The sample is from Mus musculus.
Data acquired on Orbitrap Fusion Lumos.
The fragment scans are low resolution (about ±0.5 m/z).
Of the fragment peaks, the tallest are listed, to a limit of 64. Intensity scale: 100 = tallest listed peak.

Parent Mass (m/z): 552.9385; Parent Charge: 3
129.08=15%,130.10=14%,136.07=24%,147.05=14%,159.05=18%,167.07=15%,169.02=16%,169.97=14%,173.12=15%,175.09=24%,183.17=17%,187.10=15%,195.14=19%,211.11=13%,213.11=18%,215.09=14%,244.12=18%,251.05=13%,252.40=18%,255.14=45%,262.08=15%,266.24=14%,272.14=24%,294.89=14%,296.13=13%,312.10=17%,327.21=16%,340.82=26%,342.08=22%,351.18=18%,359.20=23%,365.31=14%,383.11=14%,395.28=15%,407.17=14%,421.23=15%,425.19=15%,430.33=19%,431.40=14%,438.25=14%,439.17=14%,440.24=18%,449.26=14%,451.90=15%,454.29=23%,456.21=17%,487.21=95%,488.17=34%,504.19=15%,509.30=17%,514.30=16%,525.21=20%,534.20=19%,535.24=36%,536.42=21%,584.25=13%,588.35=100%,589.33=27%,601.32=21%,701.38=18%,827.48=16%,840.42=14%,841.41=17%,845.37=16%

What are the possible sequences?
LS[Phospho]PAYSLGSLTGASPR
Est. probability: 90%
Runners-up: LSPAYS[Phospho]LGSLTGASPR - 5%
Same sequence; the site is what is uncertain.

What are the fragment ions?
{"Y immonium": 136.07, "y1": 175.09, "y2-17": 255.14, "y2": 272.14, "b4-98 or y7(2+)": 351.18, "y3": 359.20, "b4": 449.26, "y5": 487.21, "y5 iso1": 488.17, "b10(2+)": 535.24, "a5": 584.25, "y6": 588.35, "y6 iso1": 589.33, "y7": 701.38, "y9": 845.37}

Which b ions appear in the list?
b4 and b10.

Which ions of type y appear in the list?
y1, y2, y3, y5, y6, y7 and y9.

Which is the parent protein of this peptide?
Pleckstrin homology-like domain family B member 1 (Phldb1, Q6PDH0), residues 540 to 555.